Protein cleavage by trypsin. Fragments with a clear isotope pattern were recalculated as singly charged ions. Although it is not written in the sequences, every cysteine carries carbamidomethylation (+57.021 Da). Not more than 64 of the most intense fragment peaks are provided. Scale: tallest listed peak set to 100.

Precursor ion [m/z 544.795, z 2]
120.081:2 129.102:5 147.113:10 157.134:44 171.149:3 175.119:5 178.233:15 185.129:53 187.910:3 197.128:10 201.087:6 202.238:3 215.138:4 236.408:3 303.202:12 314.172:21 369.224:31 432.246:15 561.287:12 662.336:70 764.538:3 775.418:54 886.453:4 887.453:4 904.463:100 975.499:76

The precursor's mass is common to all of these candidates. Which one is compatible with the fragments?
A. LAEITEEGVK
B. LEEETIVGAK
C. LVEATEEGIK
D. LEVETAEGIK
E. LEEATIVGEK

A; LAEITEEGVK. Matched b and y ions: 10 for A, 2 for B, 2 for C, 2 for D and 3 for E.

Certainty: 99%
Assignments:
y8 904.463
y9 975.499
y6 662.336
y7 775.418
b2 185.129
a2 157.134
b3 314.172
y4 432.246
y3 303.202
y5 561.287
int(IT-H2O) 197.128
y1 147.113
int(AE) 201.087
y1-H2O 129.102
y8-H2O isotope 887.453
y8-H2O 886.453
int(IT) 215.138